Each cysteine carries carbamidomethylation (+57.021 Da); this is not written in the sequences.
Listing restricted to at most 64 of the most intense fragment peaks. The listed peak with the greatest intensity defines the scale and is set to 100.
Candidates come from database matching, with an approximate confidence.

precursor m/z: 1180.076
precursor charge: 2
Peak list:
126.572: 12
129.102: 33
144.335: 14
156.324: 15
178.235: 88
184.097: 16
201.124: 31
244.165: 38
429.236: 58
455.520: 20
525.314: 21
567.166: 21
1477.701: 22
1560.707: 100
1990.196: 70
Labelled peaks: y2 = 244.165; y14 = 1560.707; b2 = 201.124; b4 = 429.236; y1-H2O = 129.102
Interpretation: TVVELEKPADFDDGGWQEVPK
P(correct): 60%

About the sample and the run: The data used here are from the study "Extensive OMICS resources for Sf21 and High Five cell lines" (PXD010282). Species listed for the study: Spodoptera frugiperda and Trichoplusia ni. Experimental condition: strain: High Five; material: cells; extract: tryptic peptides, high pH reversed-phase prefractionated; method: MaxQuant Andromeda peak list, HCD FTMS. enzyme=trypsin. Peaks come from MaxQuant's processed lists, in which most multiply charged fragments are given as 1+.